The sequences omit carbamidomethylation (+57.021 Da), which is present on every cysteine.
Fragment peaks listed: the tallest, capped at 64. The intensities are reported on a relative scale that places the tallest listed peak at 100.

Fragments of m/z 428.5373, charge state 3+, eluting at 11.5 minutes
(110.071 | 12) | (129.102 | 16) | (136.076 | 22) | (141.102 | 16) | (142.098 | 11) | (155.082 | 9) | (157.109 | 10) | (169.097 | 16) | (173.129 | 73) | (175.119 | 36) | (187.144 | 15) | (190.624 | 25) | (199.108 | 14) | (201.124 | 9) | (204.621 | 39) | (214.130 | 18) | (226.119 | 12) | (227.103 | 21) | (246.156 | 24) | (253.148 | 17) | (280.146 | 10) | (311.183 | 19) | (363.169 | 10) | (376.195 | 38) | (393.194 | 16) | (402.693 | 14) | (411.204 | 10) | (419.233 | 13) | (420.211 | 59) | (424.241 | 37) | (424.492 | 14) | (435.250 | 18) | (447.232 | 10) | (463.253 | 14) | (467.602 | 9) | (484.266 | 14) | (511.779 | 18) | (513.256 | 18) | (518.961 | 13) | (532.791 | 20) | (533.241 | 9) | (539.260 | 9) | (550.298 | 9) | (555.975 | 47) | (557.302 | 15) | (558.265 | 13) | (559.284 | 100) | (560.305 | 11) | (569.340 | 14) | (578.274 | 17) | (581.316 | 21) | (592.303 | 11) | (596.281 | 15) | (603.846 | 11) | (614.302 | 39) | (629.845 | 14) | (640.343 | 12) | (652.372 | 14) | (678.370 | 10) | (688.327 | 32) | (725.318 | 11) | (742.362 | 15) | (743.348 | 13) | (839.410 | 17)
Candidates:
* SLEDPQTHSNR | confident
Modified residues: none; Chemical formula: C51H82N18O21; Precursor error: -0.1 ppm; Intensity explained: 28%; Bonds covered: 7 of 10; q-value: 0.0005; Source protein: Heat shock protein HSP 90-beta (HSP90AB1, P08238); Precursor neutral mass: 1282.590 Da; Termini: one end was not made by the enzyme; Order not fixed by the main ion series: S1-L2, E3-D4, S9-N10
Assigned peaks: 110.07 immonium H, 157.11 y1-H2O, 173.13 a2, 175.12 y1, 201.12 b2, 363.17 y6-NH3^2, 376.20 y3, 411.20 y7-H2O^2, 420.21 y7^2, 513.26 y4, 533.24 y9-H2O^2, 614.30 y5, 742.36 y6, 839.41 y7

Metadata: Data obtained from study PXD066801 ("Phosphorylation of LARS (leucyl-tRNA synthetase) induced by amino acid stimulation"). Species sampled: Homo sapiens. The study asks which post-translational modifications leucyl-tRNA synthetase (LARS) acquires when cells are stimulated with amino acids, linked to its lysosomal, mTORC1-activating role. FLAG-tagged LARS expressed in HEK293T cells was affinity-purified after 24 h amino acid starvation or after 1 h amino acid restimulation, and the LARS gel band was analysed for phosphorylation. Recorded for this sample: strain: HEK293T; material: cells; genotype: overexpression of FLAG-tagged LARS; extract: anti-FLAG affinity purification, in-gel digest of LARS band. Cleavage enzyme: trypsin. The instrument was Orbitrap Eclipse.